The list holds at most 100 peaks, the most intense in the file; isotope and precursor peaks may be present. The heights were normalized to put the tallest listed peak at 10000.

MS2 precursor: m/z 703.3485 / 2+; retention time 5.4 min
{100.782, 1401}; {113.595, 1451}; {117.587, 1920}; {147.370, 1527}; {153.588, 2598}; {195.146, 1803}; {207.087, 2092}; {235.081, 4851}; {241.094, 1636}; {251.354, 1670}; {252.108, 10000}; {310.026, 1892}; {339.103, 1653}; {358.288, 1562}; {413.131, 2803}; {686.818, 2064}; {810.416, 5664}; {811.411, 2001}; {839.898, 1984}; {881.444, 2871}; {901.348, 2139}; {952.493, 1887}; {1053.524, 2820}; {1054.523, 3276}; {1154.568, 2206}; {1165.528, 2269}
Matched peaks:
b2-NH3: 235.081
b2: 252.108
y8: 810.416
y9: 881.444
y10: 952.493
y11: 1053.524
y11 13C: 1054.523
y12: 1154.568
Putative peptide: NHTTAAPSGSLHGR (confidence 90%)
Molecular formula: C57H92N22O20
Calculated monoisotopic mass: 1404.6858 Da
Mass error: -2.4 ppm
Share of listed intensity explained: 49%
Taxon: Nitrospira moscoviensis

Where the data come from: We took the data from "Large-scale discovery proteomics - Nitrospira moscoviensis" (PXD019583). The sample was taken from Nitrospira moscoviensis. Sample details: run type: fraction series; strain: M-1; genome: NZ_CP011801.1; material: cells; medium: NOB mineral salts medium with nitrite; setting: membrane bioreactor, steady state; extract: soluble protein fraction, high pH reversed-phase fractionated; fraction: high pH fraction 3. Proteins were subjected to digestion with trypsin. What were the spectra measured on? Q Exactive.